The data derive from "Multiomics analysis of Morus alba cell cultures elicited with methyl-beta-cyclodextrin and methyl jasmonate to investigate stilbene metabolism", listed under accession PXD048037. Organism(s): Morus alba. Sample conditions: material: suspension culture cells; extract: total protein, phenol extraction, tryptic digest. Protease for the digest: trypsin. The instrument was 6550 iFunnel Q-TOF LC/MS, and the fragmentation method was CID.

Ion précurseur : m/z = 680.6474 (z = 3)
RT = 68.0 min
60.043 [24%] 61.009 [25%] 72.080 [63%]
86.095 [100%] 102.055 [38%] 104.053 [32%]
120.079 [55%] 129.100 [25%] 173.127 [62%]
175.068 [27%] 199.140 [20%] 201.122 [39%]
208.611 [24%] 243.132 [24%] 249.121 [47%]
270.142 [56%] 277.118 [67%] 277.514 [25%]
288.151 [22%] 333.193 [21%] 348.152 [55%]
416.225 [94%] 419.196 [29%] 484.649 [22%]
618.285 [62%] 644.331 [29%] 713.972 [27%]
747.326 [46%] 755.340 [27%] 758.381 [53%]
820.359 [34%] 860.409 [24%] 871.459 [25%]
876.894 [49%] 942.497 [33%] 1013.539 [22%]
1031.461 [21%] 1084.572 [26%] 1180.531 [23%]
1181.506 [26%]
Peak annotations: 820.359 [y13^2+] | 876.894 [y14^2+ +L] | 175.068 [b2 +SS] | 288.151 [b3 +I] | 277.118 [y2-NH3] | 270.142 [b3-H2O] | 871.459 [b8-NH3] | 60.043 [a1] | 86.095 [Imm-L/I] | 102.055 [Imm-E] | 104.053 [Imm-M]
Top hit: SSILMDIKPWDDETDM[+15.9949]K
ID confidence: tentative, 45%
Close rivals: SSILM[+15.9949]DIKPWDDETDMK - doubtful, 15%
Neutral mass: 2038.920 Da
Likely also present: FEAAALNPVDWK/2 at m/z 680.85, with 333.193 [y2] | 348.152 [b3] | 758.381 [y6] | 1013.539 [y9] | 1084.572 [y10]